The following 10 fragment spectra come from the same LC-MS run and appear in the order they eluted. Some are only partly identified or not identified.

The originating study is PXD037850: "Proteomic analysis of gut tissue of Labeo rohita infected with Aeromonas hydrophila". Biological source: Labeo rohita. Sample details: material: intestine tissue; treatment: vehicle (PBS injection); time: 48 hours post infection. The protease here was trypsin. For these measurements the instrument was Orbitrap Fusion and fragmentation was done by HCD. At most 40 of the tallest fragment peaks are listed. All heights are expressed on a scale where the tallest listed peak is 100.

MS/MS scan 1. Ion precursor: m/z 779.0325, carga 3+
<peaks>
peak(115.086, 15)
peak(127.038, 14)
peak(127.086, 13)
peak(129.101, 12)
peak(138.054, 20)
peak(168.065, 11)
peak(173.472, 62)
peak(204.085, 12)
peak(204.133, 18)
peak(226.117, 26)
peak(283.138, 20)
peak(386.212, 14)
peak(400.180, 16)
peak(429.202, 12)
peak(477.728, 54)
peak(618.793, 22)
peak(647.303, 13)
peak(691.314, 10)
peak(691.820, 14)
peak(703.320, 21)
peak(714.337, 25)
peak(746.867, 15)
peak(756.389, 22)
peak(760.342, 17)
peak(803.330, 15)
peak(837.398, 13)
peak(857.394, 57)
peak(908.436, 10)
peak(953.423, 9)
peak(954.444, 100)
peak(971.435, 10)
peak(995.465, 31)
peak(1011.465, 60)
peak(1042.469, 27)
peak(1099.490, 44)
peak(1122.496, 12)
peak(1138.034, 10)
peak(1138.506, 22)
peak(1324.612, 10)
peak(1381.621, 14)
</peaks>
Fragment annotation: y2 +GK 204.13, y7 703.32, y8 +G 760.34, y9 +P 857.39, y9(2+) 429.20, y10 +P 954.44, y10(2+) 477.73, y11 +G 1011.47, y13(2+) +PQ 618.79, y14(2+) +G 647.30, b5 400.18, b8 +KGE 714.34, b11 +P[+15.9949]GS 971.44, b12 +A 1042.47, b13 +G 1099.49, b15 +PQ 1324.61, b16 +G 1381.62, b16(2+) 691.31, y1-H2O 129.10, y12-NH3 1122.50, b11-H2O 953.42, internal-PQ 226.12, internal-GPQ 283.14, b16(2+) 13C 691.82
Peptide call: GDAGVKGEP[+15.9949]GSAGPQGPPGPSGEEGK
Certainty: 40%

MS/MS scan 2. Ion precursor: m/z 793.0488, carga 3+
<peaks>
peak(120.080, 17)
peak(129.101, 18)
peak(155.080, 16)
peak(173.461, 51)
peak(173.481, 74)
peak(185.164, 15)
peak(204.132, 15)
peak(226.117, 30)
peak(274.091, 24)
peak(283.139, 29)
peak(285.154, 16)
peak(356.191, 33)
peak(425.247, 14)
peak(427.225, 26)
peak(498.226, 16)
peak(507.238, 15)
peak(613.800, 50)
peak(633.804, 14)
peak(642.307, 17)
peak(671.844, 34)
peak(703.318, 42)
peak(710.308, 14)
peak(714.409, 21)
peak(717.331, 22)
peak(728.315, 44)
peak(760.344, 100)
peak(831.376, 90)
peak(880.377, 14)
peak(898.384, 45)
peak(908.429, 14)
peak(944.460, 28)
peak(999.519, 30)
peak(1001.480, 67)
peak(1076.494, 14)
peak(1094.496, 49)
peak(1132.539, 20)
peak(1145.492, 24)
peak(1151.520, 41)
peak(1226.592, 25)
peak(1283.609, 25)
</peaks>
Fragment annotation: y2 +GK 204.13, y7 703.32, y8 +G 760.34, y9 +A 831.38, y10 +L 944.46, y11 +G 1001.48, y13 +PQ 1226.59, y13(2+) 613.80, y14 +G 1283.61, y14(2+) 642.31, b8 728.32, b10 +P[+15.9949]G 898.38, b11(2+) +P 498.23, b12 +V 1094.50, b13 +G 1151.52, b16(2+) +PQG 717.33, y1-H2O 129.10, y14-NH3(2+) 633.80, b8-H2O 710.31, b10-H2O 880.38, b12-H2O 1076.49, internal-GP 155.08, internal-PQ 226.12, internal-GPQ 283.14, internal-GP[+15.9949]KG 356.19
Peptide call: GDAGP[+15.9949]KGEP[+15.9949]GPVGPQGLAGPSGEEGK
Certainty: 35%

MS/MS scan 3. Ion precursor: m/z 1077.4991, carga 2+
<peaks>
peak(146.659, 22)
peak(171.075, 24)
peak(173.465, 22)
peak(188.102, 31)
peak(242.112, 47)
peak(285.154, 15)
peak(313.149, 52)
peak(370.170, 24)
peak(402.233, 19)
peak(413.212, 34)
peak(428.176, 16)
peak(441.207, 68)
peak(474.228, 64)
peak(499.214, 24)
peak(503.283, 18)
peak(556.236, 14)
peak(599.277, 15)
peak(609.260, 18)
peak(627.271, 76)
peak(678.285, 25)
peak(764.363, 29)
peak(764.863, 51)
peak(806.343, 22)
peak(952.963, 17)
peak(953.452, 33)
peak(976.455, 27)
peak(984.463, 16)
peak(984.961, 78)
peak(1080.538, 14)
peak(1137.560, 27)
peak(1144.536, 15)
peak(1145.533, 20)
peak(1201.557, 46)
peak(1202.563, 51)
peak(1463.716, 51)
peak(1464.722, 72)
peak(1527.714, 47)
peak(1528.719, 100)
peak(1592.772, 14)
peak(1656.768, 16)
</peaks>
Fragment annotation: y4 474.23, y6 +GM[+15.9949] 678.29, y7 +Q 806.34, y9 +GL 976.46, y11 +PA 1144.54, y12 +G 1201.56, y16 1527.71, y16(2+) 764.36, y22(2+) 984.46, b5 428.18, b6 +A 499.21, b7 +G 556.24, b8 +A 627.27, y11-CH4SO 1080.54, y12-CH4SO 1137.56, y16-CH4SO 1463.72, b8-H2O 609.26, a8 599.28, internal-P[+15.9949]GA 242.11, internal-P[+15.9949]GAA 313.15, internal-P[+15.9949]GAAG 370.17, internal-P[+15.9949]GAAGA 441.21, y16(2+) 13C 764.86, y11 13C 1145.53, y12 13C 1202.56, y16-CH4SO 13C 1464.72
Peptide call: GEP[+15.9949]GAAGAP[+15.9949]GGVGPAGLQGM[+15.9949]P[+15.9949]GER
Certainty: 40%

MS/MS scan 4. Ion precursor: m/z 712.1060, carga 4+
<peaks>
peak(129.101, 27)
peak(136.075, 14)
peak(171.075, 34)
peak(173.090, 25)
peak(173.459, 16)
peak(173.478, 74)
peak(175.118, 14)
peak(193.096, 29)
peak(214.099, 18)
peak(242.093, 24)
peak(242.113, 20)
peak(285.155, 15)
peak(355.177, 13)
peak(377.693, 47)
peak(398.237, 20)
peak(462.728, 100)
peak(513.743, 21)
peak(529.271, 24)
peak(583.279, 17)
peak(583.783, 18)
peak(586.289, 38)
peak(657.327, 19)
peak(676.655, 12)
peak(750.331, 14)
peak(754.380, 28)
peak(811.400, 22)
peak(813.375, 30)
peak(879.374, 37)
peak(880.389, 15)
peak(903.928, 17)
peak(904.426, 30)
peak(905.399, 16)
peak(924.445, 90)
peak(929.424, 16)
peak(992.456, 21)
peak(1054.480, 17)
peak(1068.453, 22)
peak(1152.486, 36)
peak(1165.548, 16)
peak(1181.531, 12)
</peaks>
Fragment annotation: y1 +R 175.12, y5 529.27, y6 +G 586.29, y7 +A 657.33, y8 +P 754.38, y8(2+) 377.69, y9 +G 811.40, y10 +P[+15.9949] 924.45, y10(2+) 462.73, y13 +P[+15.9949]GA 1165.55, y13(2+) 583.28, y20(2+) 904.43, b5 398.24, a2 129.10, internal-P[+15.9949]G 171.08, internal-AT 173.09, internal-GAP[+15.9949] 242.11, y13(2+) 13C 583.78
Peptide call: GVIGAIGATGAP[+15.9949]GKDGDVGAP[+15.9949]GAP[+15.9949]GPAGPAGER
Certainty: 35%

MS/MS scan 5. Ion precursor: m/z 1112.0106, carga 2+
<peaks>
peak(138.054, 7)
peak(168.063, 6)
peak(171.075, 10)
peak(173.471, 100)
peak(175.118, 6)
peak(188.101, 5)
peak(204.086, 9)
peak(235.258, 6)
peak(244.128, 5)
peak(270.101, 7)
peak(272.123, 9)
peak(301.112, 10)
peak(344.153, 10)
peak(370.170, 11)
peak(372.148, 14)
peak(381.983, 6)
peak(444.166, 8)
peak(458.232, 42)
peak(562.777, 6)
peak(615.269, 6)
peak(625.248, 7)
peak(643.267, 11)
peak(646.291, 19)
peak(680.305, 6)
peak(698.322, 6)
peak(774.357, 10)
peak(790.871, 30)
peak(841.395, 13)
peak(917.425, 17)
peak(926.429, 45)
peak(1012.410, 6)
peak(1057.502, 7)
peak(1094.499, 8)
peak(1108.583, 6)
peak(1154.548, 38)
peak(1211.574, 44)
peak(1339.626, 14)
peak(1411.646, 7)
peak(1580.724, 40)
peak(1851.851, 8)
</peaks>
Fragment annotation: y1 +R 175.12, y4 +PGE 458.23, y6 +GM 646.29, y7 +Q 774.36, y10 +P[+15.9949]GL 1057.50, y11 +P 1154.55, y12 +G 1211.57, y13 +Q 1339.63, y16 +P[+15.9949]GA 1580.72, y16(2+) 790.87, y17(2+) +T 841.40, y19 +P[+15.9949]G 1851.85, y19(2+) 926.43, b4 301.11, b5 +A 372.15, b8 +P[+15.9949]GT 643.27, y3-NH3 344.15, y19-H2O(2+) 917.43, b8-H2O 625.25, a8 615.27, internal-P[+15.9949]G 171.08, internal-P[+15.9949]GT 272.12, internal-P[+15.9949]GAQ 370.17
Peptide call: GDAGAP[+15.9949]GTP[+15.9949]GAQGPP[+15.9949]GLQGMPGER
Certainty: 70%

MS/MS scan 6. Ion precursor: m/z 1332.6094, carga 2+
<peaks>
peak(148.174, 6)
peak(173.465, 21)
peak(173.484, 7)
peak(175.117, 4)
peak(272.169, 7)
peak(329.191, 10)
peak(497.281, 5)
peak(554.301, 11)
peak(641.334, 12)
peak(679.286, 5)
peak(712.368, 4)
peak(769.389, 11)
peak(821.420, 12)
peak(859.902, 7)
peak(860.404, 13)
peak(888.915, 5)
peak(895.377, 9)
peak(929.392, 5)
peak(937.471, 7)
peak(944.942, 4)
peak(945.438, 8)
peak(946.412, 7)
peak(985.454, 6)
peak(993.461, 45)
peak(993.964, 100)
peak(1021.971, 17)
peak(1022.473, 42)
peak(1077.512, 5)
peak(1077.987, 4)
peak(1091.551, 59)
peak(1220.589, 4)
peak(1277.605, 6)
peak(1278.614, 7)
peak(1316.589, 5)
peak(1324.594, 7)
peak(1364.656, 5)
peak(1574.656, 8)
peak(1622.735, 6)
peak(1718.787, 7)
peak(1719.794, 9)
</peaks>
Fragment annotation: y1 +R 175.12, y2 +P 272.17, y3 +G 329.19, y5 +PA 497.28, y6 +G 554.30, y7 +S 641.33, y8 +A 712.37, y9 +G 769.39, y11 +PA 937.47, y13 +PG 1091.55, y14 +E 1220.59, y15 +G 1277.61, y16 +S 1364.66, y20 1718.79, y20(2+) 859.90, y22(2+) +P[+15.9949]G 944.94, y23(2+) +P 993.46, y24(2+) +G 1021.97, b7 679.29, b10 +PP[+15.9949]G 946.41, y20(2+) 13C 860.40, y22(2+) 13C 945.44, y23(2+) 13C 993.96, y15 13C 1278.61, y20 13C 1719.79
Peptide call: GFTGMQGPP[+15.9949]GPP[+15.9949]GSSGEPGPAGASGPAGPR
Certainty: 65%

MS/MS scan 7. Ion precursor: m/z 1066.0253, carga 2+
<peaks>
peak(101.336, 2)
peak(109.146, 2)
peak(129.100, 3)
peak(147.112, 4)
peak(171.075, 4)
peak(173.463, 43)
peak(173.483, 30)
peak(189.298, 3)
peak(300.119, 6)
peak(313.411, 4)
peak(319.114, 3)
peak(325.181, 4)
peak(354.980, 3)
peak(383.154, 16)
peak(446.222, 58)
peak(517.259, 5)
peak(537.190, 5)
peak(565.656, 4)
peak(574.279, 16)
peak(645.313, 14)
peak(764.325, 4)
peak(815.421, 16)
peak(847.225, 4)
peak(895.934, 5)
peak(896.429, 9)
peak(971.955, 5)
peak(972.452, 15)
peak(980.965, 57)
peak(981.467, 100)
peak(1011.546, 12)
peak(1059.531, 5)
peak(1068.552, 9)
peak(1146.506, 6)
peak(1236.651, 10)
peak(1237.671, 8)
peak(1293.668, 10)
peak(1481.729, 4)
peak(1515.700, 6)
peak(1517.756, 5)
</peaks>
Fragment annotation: y1 +K 147.11, y4 +P[+15.9949]GE 446.22, y5 +A 517.26, y6 +G 574.28, y7 +A 645.31, y9 +GL 815.42, y11 +PV 1011.55, y12 +G 1068.55, y14 +PA 1236.65, y15 +G 1293.67, y20(2+) 895.93, y22(2+) +P[+15.9949]G 980.97, y1-H2O 129.10, y22-H2O(2+) 971.96, y22-NH3(2+) 972.45, internal-P[+15.9949]G 171.08, internal-P[+15.9949]GE 300.12, internal-P[+15.9949]GPD 383.15, y20(2+) 13C 896.43, y22(2+) 13C 981.47
Peptide call: GLP[+15.9949]GPDGNNGPAGPVGLAGAP[+15.9949]GEK
Certainty: 70%

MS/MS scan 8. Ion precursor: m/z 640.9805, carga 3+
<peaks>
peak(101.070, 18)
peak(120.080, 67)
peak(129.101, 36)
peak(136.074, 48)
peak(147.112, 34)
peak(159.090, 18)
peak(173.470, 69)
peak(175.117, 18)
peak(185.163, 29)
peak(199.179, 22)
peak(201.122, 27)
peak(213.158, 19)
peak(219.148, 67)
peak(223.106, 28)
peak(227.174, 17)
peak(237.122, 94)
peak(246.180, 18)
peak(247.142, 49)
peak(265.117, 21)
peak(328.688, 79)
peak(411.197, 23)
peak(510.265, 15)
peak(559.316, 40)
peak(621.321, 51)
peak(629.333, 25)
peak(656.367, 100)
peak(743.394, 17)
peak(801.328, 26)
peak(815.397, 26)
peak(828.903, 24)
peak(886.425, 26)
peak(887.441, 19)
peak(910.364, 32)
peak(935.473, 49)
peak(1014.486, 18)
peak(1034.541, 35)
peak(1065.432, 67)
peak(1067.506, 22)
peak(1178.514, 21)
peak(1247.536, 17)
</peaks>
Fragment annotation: y1 +K 147.11, y2 +V 246.18, y6 559.32, y7 +P 656.37, y7(2+) 328.69, y8 +S 743.39, y15(2+) 828.90, b2 +TY 265.12, b8 1065.43, b9 +L 1178.51, y1-H2O 129.10, b10-H2O 1247.54, a2 237.12, internal-LS 201.12, internal-PGGAQ 411.20, internal-PGGAQV 510.27, imm(Q) 101.07, imm(F) 120.08, imm(Y) 136.07, imm(W) 159.09
Peptide call: TYFSH[+57.0215]WADLSPGGAQVK
Certainty: 30%

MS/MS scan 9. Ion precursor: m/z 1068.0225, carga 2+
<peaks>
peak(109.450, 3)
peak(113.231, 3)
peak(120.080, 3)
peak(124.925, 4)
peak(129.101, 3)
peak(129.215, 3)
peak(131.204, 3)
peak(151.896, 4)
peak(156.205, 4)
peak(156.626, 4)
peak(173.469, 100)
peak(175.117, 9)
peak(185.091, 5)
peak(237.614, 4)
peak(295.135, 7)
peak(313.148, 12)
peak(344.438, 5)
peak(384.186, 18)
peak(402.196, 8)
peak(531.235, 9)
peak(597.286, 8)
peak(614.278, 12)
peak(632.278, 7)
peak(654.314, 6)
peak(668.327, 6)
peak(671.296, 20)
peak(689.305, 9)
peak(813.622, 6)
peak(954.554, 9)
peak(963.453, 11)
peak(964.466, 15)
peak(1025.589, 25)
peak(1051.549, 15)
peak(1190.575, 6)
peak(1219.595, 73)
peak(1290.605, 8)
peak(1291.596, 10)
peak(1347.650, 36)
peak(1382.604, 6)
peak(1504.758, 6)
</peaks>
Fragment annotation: y1 +R 175.12, y5 597.29, y6 +A 668.33, y10 964.47, y13 +PAS 1219.60, y15 +GA 1347.65, b4 402.20, b5 +E 531.24, b6 +T 632.28, b7 +G 689.31, b3-H2O 313.15, b4-H2O 384.19, b6-H2O 614.28, b7-H2O 671.30, a1 129.10
Peptide call: [+43.0058]-LSSAETGVGAPASGPAAAGTYTR
Certainty: 40%

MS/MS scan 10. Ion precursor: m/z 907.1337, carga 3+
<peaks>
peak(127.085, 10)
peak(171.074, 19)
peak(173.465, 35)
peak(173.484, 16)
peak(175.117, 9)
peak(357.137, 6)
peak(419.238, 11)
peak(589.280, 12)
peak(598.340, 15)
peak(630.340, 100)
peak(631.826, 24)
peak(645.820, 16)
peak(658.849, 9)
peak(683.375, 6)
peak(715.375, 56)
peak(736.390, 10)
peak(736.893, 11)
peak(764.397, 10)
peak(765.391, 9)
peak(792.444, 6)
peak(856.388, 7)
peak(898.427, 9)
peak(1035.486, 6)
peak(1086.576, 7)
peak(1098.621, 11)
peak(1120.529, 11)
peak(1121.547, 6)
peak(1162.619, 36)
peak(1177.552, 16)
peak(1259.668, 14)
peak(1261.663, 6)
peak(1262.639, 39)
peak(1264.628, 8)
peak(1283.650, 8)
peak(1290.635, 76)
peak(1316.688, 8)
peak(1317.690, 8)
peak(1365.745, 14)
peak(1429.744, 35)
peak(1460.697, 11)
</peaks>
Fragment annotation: y1 +R 175.12, y3 +PF 419.24, y6 +LM[+15.9949]L 792.44, y10 1162.62, y11 +P 1259.67, y11(2+) 630.34, y12 +G 1316.69, y12(2+) 658.85, y13 +P[+15.9949] 1429.74, y13(2+) 715.38, b2 +GP[+15.9949] 171.07, b8 764.40, b12 1120.53, b13 +G 1177.55, b13(2+) 589.28, b14 +L 1290.64, b14(2+) 645.82, b16 +P[+15.9949]G 1460.70, y10-CH4SO 1098.62, y11-CH4SO(2+) 598.34, y13-CH4SO 1365.75, y13-CH4SO(2+) 683.38, b26-NH3(2+) 1264.63, a14 1262.64, internal-P[+15.9949]GAD 357.14, y12 13C 1317.69
Peptide call: GP[+15.9949]PGRP[+15.9949]GLP[+15.9949]GADGLP[+15.9949]GPP[+15.9949]GTVLM[+15.9949]LPFR
Certainty: 15%
Runners-up: GP[+15.9949]P[+15.9949]GRPGLP[+15.9949]GADGLP[+15.9949]GPP[+15.9949]GTVLM[+15.9949]LPFR (15%); GPP[+15.9949]GRP[+15.9949]GLP[+15.9949]GADGLP[+15.9949]GPP[+15.9949]GTVLM[+15.9949]LPFR (10%)
Same sequence; the site is what is uncertain.